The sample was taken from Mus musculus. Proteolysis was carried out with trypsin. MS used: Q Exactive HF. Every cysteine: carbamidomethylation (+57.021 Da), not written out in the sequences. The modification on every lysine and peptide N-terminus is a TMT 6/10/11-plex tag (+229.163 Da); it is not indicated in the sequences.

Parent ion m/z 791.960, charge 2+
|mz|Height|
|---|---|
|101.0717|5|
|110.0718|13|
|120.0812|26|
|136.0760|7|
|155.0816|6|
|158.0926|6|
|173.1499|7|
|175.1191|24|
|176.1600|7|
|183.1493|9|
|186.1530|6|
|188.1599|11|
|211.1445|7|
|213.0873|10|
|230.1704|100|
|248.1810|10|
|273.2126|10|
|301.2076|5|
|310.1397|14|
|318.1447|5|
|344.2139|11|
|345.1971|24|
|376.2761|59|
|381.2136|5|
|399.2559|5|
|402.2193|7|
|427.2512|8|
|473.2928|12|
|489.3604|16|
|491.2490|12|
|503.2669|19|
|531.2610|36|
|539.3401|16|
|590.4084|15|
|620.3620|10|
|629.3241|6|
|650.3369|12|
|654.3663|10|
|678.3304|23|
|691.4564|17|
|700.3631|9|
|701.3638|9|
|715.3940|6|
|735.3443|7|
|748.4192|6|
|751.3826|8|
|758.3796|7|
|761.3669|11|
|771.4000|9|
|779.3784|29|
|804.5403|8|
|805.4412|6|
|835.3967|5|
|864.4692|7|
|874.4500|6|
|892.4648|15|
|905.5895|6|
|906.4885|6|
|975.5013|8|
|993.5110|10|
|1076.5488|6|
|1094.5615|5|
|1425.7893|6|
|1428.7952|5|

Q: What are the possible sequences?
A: DGEFTLTTLK
Certainty: 99%
Lower-ranked matches: none

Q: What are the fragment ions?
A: immonium F = 120.0812, intact tag = 230.1704, b1 = 345.1971, y1 = 376.2761, b2 = 402.2193, y2 = 489.3604, internal EFTL = 491.2490, a3 = 503.2669, b3 = 531.2610, y3 = 590.4084, a4 = 650.3369, b4 = 678.3304, y4 = 691.4564, a5 = 751.3826, b5-18 = 761.3669, b5 = 779.3784, y5 = 804.5403, a6 = 864.4692, b6-18 = 874.4500, b6 = 892.4648, y6 = 905.5895, b7-18 = 975.5013, b7 = 993.5110, b8-18 = 1076.5488, b8 = 1094.5615